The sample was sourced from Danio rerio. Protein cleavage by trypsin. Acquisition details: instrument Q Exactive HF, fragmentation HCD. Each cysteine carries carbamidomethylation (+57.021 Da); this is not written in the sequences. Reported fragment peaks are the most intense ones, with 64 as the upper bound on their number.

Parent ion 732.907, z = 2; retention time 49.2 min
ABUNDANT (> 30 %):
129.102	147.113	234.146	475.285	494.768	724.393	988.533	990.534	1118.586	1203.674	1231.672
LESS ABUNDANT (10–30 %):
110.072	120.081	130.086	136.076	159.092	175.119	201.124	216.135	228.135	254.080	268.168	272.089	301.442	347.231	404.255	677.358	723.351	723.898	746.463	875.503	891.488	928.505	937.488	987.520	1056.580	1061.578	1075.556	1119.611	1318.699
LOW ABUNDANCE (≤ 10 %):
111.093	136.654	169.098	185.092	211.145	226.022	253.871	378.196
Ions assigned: 147.113 y1, 234.146 y2, 347.231 y3, 404.255 y4, 475.285 y5, 746.463 b6, 875.503 b7, 990.534 b8, 1061.578 b9, 1118.586 b10, 1231.672 b11, 1318.699 b12, 129.102 y1-H2O, 130.086 y1-NH3, 216.135 y2-H2O, 1203.674 a11, 723.898 p-H2O(2+), 724.393 p-NH3(2+), 201.124 IS internal, 136.076 Y immonium
What it could be:
#1 RLISLYEDAGISK	99%
Modified residues: none | Monoisotopic mass: 1463.7984 Da | Intensity explained: 64% | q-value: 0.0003 | Taxon: Danio rerio